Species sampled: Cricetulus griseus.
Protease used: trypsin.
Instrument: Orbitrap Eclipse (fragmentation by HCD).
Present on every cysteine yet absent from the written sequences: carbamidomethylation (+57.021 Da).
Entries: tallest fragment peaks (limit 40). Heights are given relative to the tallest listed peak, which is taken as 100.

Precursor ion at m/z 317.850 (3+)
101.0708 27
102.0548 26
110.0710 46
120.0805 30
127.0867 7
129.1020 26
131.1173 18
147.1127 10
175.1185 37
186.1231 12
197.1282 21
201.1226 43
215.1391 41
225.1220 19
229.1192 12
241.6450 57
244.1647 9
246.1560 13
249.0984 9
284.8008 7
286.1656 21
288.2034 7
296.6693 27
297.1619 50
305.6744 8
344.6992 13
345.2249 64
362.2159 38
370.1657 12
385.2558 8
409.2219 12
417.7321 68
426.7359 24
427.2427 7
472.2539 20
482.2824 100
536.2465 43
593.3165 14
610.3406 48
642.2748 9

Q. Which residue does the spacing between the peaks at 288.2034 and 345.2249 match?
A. The interval measures 57.0215 and matches glycine (G), residue mass 57.0215.

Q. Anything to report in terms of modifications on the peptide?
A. No modification to report.

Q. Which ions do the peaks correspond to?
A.
y1+ +R	175.1185
y2+ +L	288.2034
y3+ +G	345.2249
y4+ +H	482.2824
y4++	241.6450
y5+ +Q	610.3406
y5++	305.6744
y6++ +L	362.2159
y7++ +E	426.7359
b2+ +VE	229.1192
y5-NH3+	593.3165
y5-NH3++	297.1619
y7-H2O++	417.7321
a2+	201.1226
Q immonium	101.0708
E immonium	102.0548
H immonium	110.0710

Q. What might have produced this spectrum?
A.
- VELQHGLR, 99%